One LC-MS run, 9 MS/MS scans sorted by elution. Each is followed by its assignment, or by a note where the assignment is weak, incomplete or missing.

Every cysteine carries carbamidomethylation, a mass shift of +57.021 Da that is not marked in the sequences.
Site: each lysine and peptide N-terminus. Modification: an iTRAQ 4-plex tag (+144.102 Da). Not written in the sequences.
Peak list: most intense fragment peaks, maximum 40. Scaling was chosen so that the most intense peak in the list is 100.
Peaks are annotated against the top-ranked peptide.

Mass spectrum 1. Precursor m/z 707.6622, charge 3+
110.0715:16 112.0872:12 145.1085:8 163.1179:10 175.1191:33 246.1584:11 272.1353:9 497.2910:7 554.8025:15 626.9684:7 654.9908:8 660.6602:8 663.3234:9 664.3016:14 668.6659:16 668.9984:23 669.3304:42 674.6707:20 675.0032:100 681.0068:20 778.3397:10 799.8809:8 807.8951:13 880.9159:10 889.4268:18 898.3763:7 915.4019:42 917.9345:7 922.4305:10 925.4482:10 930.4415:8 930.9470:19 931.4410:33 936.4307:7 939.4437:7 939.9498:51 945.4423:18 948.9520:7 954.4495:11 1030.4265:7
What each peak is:
  175.1191 y1
  664.3016 y6
  778.3397 y7
  915.4019 y8
  1030.4265 y9
  246.1584 b1
  272.1353 y2-NH3
  898.3763 y8-NH3
  807.8951 y13-H3PO4++
  889.4268 y14-H3PO4++
  497.2910 b6-H3PO4++
  554.8025 b7-H3PO4++
  663.3234 b8-H2O++
  675.0032 prec-H3PO4+++
  110.0715 imm H
  112.0872 imm R-NH3
  145.1085 whole tag
ID: TYSKS[Phospho]RDHNSSSNNR
Assignment confidence: tentative
Lower-ranked matches: TYS[Phospho]KSRDHNSSSNNR - tentative
The doubt is over which residue is modified.
Protein: Peptidyl-prolyl cis-trans isomerase G (Ppig, A2AR02)

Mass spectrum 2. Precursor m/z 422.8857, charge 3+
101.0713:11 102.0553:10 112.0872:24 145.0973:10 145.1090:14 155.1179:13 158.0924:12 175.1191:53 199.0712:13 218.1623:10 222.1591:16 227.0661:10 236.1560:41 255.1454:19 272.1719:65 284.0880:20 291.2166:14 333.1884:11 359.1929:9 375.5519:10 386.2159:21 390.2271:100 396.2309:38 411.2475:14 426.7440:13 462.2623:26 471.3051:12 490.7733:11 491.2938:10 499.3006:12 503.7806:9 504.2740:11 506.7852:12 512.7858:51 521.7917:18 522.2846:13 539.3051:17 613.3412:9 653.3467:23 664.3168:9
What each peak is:
  175.1191 y1
  272.1719 y2
  158.0924 y1-NH3
  255.1454 y2-NH3
  411.2475 y3-NH3
  539.3051 y4-NH3
  653.3467 y5-NH3
  426.7440 y7-H3PO4++
  462.2623 y8-H3PO4++
  386.2159 b3-H3PO4
  499.3006 b4-H3PO4
  613.3412 b5-H3PO4
  218.1623 a1
  390.2271 prec-H3PO4+++
  101.0713 imm Q
  112.0872 imm R-NH3
  145.1090 whole tag
ID: TAS[Phospho]LNQRPR
Assignment confidence: good
Modified residues: phosphorylation on S3
Calculated monoisotopic mass: 1265.6363 Da

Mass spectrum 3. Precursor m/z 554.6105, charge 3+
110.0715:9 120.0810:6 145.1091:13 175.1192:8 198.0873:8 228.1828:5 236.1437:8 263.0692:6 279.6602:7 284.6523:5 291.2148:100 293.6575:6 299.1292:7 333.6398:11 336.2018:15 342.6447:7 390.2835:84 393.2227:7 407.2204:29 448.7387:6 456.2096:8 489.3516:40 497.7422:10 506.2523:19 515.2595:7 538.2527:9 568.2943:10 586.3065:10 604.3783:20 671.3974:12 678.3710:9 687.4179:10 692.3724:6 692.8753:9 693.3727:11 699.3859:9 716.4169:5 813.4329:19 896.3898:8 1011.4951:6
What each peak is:
  291.2148 y1
  390.2835 y2
  489.3516 y3
  604.3783 y4
  299.1292 b3++
  342.6447 b4++
  456.2096 b6++
  687.4179 y5-CH4SO
  586.3065 b4-H3PO4
  293.6575 b4-H3PO4++
  333.6398 b4-H2O++
  699.3859 b5-H3PO4
  813.4329 b6-H3PO4
  407.2204 b6-H3PO4++
  538.2527 b8-H3PO4++
  263.0692 internal M[Oxidation]D
  145.1091 whole tag
ID: S[Phospho]RESLNM[Oxidation]DVVK
Assignment confidence: fair
Lower-ranked matches: SRES[Phospho]LNM[Oxidation]DVVK - speculative
The doubt is over which residue is modified.
Protein: Kinesin light chain 1 (Klc1, O88447)

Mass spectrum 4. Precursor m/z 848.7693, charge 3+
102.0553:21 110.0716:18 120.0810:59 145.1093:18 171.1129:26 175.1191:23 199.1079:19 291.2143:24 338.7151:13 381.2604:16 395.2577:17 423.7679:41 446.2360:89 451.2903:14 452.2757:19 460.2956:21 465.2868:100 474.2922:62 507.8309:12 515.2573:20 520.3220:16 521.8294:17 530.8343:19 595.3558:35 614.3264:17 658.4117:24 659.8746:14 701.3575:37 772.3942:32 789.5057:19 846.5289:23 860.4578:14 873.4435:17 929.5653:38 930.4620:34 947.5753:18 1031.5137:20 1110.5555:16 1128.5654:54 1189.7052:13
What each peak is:
  175.1191 y1
  446.2360 y4
  338.7151 b4++
  789.5057 b5
  395.2577 b5++
  846.5289 b6
  423.7679 b6++
  947.5753 b7
  474.2922 b7++
  530.8343 b8++
  1189.7052 b9
  595.3558 b9++
  659.8746 b10++
  515.2573 y5-H3PO4
  614.3264 y6-H3PO4
  701.3575 y7-H3PO4
  772.3942 y8-H3PO4
  873.4435 y9-H3PO4
  930.4620 y10-H3PO4
  1031.5137 y11-H3PO4
  1128.5654 y12-H3PO4
  658.4117 b4-H2O
  929.5653 b7-H2O
  465.2868 b7-H2O++
  521.8294 b8-H2O++
  171.1129 internal LG
  199.1079 internal PT
  102.0553 imm E
  145.1093 whole tag
ID: KTGTLGTLEEPTGTASVS[Phospho]PSSR
Assignment confidence: firm
Modified residues: phosphorylation on S18
Calculated monoisotopic mass: 2543.2724 Da
Protein: DENN domain-containing protein 2B (Dennd2b, Q924W7)

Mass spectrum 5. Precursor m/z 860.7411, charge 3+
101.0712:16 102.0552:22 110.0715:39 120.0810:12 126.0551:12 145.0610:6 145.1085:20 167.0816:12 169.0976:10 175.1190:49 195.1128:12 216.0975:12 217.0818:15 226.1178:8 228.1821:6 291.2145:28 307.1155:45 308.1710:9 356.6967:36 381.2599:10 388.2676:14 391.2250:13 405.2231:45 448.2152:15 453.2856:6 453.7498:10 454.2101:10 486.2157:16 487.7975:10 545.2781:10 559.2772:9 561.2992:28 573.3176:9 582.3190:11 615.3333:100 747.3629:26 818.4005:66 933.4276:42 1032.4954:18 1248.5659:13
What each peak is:
  175.1190 y1
  448.2152 y4
  561.2992 y5
  747.3629 y7
  818.4005 y8
  933.4276 y9
  1032.4954 y10
  1248.5659 y12
  454.2101 b7++
  559.2772 b9++
  216.0975 y4-NH3++
  615.3333 b5-H3PO4
  308.1710 b5-H3PO4++
  356.6967 b6-H3PO4++
  405.2231 b7-H3PO4++
  453.7498 b8-H3PO4++
  582.3190 b11-H3PO4++
  145.0610 internal SG
  195.1128 internal PP
  217.0818 internal SE
  102.0552 imm E
  145.1085 whole tag
ID: SARSS[Phospho]PPPLSGASEVDAGELGSER
Assignment confidence: fair
Lower-ranked matches: SARS[Phospho]SPPPLSGASEVDAGELGSER - speculative; S[Phospho]ARSSPPPLSGASEVDAGELGSER - speculative
The doubt is over which residue is modified.
Protein: Protein C-mannosyl-transferase DPY19L1 (Dpy19l1, A6X919)

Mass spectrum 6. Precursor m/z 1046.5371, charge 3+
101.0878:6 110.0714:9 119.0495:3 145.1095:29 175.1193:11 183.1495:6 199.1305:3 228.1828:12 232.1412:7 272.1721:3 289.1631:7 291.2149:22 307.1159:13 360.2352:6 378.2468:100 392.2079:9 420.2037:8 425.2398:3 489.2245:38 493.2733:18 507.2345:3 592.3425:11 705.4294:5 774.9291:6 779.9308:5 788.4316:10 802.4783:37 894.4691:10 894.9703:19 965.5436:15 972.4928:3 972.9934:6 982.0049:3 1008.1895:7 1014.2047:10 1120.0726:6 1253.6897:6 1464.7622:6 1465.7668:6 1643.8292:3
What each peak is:
  291.2149 y1
  378.2468 y2
  493.2733 y3
  592.3425 y4
  705.4294 y5
  802.4783 y6
  965.5436 y7
  1464.7622 y12
  232.1412 b1
  289.1631 b2
  420.2037 b3
  360.2352 y2-H2O
  489.2245 b4-H3PO4
  788.4316 b11-H3PO4++
  894.4691 b13-H3PO4++
  392.2079 a3
  425.2398 internal PLVD
  145.1095 whole tag
  894.9703 b13-H3PO4++ iso1
  1465.7668 y12 iso1
ID: SGMS[Phospho]PEQSKTKPDSSIYPLVDSK
Assignment confidence: fair
Lower-ranked matches: SGMSPEQS[Phospho]KTKPDSSIYPLVDSK - speculative; SGMSPEQSKT[Phospho]KPDSSIYPLVDSK - speculative
The doubt is over which residue is modified.
Protein: Serine/arginine repetitive matrix protein 2 (Srrm2, Q8BTI8)

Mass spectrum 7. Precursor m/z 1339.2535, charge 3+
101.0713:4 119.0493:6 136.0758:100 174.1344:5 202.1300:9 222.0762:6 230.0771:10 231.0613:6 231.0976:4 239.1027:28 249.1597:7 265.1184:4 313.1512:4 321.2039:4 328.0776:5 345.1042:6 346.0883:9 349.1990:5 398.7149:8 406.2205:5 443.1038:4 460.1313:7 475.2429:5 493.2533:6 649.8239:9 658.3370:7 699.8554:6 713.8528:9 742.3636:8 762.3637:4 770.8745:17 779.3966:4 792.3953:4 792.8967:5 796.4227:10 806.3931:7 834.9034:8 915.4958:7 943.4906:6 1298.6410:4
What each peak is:
  239.1027 y2
  202.1300 b1
  349.1990 b2
  406.2205 b3
  493.2533 b4
  796.4227 b6
  398.7149 b6++
  943.4906 b7
  1298.6410 b11
  649.8239 b11++
  713.8528 b12++
  742.3636 b13++
  770.8745 b14++
  806.3931 b15++
  834.9034 b16++
  475.2429 b4-H2O
  779.3966 b6-NH3
  762.3637 b14-NH3++
  174.1344 a1
  321.2039 a2
  915.4958 a7
  230.0771 internal DN
  231.0613 internal DD
  231.0976 internal TE
  265.1184 internal YT
  313.1512 internal PSQ
  345.1042 internal DND
  346.0883 internal DDD
  460.1313 internal DNDD
  101.0713 imm Q
  136.0758 imm Y
ID: GFGSFRFPSGNQGGAGPSQGSGGGTGGSVYTEDNDDDLYG
Assignment confidence: good
Modified residues: only the fixed ones
Calculated monoisotopic mass: 4014.7287 Da
Protein: Transitional endoplasmic reticulum ATPase (Vcp, Q01853)

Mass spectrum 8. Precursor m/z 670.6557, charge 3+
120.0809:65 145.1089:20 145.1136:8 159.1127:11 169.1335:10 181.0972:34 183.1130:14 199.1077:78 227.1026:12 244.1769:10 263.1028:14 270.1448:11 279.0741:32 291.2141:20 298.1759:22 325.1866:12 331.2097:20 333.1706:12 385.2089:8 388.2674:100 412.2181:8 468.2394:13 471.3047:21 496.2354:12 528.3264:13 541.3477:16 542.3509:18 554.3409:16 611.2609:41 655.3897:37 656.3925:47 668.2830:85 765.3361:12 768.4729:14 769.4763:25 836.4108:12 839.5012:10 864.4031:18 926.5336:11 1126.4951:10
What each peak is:
  291.2141 y1
  388.2674 y2
  333.1706 b2
  496.2354 b3
  611.2609 b4
  668.2830 b5
  765.3361 b6
  864.4031 b7
  1126.4951 b9
  471.3047 y3-H3PO4
  468.2394 a3
  836.4108 a7
  263.1028 internal FD
  279.0741 internal T[Phospho]P
  120.0809 imm F
  145.1089 whole tag
ID: GMYDGPVFDLTTT[Phospho]PK
Assignment confidence: good
Modified residues: phosphorylation on T13
Calculated monoisotopic mass: 2008.9461 Da
Protein: Dihydropyrimidinase-related protein 3 (Dpysl3, Q62188)

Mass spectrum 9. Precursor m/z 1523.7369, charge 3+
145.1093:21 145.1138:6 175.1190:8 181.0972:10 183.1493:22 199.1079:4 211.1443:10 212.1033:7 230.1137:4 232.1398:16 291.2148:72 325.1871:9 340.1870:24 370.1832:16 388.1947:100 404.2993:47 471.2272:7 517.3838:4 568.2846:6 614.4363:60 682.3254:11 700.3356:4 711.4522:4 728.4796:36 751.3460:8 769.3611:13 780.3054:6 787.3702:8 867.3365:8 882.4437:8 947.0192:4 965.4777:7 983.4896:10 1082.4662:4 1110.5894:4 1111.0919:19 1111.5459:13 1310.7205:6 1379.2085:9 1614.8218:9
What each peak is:
  291.2148 y1
  404.2993 y2
  517.3838 y3
  614.4363 y4
  728.4796 y5
  1310.7205 y11
  947.0192 y16++
  1110.5894 y19++
  232.1398 b1
  711.4522 y5-NH3
  388.1947 b3-H3PO4
  700.3356 b6-H3PO4
  780.3054 b6-H2O
  787.3702 b7-H3PO4
  867.3365 b7-H2O
  181.0972 internal PT-H2O
  183.1493 internal PI-CO
  199.1079 internal PT
  211.1443 internal PI
  212.1033 internal NP
  230.1137 internal TQ
  325.1871 internal NPL
  340.1870 internal PIE
  471.2272 internal PIEM
  568.2846 internal PIEMP
  145.1093 whole tag
ID: SSS[Phospho]PTNSLTQPIEMPTLSSS[Phospho]PTEERPTVGPGQQDNPLLK
Assignment confidence: tentative
Lower-ranked matches: SSS[Phospho]PTNSLTQPIEMPTLS[Phospho]SSPTEERPTVGPGQQDNPLLK - speculative; SSS[Phospho]PTNSLTQPIEMPTLSS[Phospho]SPTEERPTVGPGQQDNPLLK - speculative; SS[Phospho]SPTNSLTQPIEMPTLSSS[Phospho]PTEERPTVGPGQQDNPLLK - speculative
The doubt is over which residue is modified.

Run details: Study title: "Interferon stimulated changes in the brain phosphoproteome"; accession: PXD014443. The specimen is from Mus musculus. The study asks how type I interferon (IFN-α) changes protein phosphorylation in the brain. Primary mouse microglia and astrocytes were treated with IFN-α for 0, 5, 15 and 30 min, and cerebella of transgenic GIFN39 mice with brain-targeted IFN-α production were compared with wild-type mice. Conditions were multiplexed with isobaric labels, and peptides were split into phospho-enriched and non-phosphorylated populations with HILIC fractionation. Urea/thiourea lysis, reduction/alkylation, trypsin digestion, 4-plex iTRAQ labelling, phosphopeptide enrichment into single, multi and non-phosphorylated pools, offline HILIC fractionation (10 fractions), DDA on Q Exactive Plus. The sample: material: primary astrocytes; extract: singly phosphorylated peptides; fraction: 2. The protein sample was treated with trypsin for digestion.